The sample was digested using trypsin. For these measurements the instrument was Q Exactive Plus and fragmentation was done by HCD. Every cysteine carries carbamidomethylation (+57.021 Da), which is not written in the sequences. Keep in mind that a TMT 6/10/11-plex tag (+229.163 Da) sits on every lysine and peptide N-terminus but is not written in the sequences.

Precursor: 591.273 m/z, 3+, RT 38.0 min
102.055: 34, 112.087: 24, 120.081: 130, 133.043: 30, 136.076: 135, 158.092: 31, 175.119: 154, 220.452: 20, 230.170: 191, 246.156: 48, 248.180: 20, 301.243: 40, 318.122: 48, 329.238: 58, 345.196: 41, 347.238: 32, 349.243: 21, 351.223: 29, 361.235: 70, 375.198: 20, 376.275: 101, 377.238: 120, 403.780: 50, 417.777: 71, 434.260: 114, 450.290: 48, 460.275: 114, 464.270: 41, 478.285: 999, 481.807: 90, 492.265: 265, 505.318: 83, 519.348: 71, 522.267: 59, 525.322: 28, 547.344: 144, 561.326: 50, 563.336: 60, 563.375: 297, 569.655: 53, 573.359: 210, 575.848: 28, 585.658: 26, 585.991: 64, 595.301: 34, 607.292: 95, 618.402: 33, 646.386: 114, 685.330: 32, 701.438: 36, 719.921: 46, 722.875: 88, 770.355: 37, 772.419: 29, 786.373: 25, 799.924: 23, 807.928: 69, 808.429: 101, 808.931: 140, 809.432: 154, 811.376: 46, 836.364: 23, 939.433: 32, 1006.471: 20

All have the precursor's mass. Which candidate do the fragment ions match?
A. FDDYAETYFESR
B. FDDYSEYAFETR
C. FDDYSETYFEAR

Answer: C (FDDYSETYFEAR).

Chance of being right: 99%
Peaks accounted for: b(2) 492.265, cleaved tag 230.170, y(1) 175.119, imm(Y) 136.076, imm(F) 120.081, b(1) 377.238, b(3) 607.292, y(4) 522.267, y(2) 246.156, a(2) 464.270, b(4) 770.355, imm(E) 102.055, y(5) 685.330, y(1)-NH3 158.092, y(6) 786.373, imm(R-NH3) 112.087, a(1) 349.243, y(3) 375.198